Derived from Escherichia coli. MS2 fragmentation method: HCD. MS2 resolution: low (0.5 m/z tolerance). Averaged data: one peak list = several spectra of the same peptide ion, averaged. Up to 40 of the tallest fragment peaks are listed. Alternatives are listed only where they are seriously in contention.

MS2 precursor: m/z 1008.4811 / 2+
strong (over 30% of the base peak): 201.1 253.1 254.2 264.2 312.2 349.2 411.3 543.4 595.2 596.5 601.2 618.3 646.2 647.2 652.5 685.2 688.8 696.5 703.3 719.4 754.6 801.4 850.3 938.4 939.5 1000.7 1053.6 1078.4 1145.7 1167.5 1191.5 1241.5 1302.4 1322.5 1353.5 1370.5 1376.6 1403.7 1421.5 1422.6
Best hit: FMDDHGFLDIETPML[+6.0201]TK
Certainty: high
Modified residues: a heavy SILAC label on L15 | Protein's organism: Escherichia coli | Stretches of unproven order: F1-D4, P13-K17
What each peak is:
595.2	y5
646.2	b5
685.2	b6-H2O
696.5	y6
703.3	b6
754.6	y13++
850.3	b7
938.4	y8
939.5	y8 iso1
1053.6	y9
1078.4	b9
1191.5	b10
1370.5	y12
1421.5	b12